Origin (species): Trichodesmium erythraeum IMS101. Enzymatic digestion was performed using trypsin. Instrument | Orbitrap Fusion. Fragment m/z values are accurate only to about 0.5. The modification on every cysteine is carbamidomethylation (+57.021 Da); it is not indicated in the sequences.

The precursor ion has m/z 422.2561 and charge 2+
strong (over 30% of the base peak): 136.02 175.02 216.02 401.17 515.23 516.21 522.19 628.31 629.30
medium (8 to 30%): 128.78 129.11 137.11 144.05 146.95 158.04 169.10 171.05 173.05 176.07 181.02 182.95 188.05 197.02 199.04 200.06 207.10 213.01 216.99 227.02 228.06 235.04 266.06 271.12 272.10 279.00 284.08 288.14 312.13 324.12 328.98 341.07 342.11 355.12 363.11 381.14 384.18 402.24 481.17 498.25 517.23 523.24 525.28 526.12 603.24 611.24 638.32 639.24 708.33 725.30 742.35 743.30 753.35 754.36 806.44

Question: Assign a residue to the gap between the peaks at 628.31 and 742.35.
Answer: Difference 114.04, in line with asparagine (N) (residue mass 114.04).

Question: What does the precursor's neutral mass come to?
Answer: Multiplying (m/z − 1.00728) by 2 gives a neutral mass of 842.498 Da.

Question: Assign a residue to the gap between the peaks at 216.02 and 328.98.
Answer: A residue mass of 113.08, that of leucine or isoleucine (L/I), matches the observed gap of 112.96.

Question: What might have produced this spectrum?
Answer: TNINLLR 99%

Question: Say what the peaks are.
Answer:
y1 175.02
y2 288.14
y3 401.17
y4 515.23
y5 628.31
y6 742.35
b2 216.02
b3 328.98
y1-17 158.04
y2-17 271.12
y3-17 384.18
y4-17 498.25
y6-17 725.30
b2-17 199.04
b3-17 312.13
a2 188.05
y3 iso1 402.24
y4 iso1 516.21
y5 iso1 629.30

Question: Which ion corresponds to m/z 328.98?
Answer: m/z 328.98 is b3: the first 3 residues (TNI), charge 1+.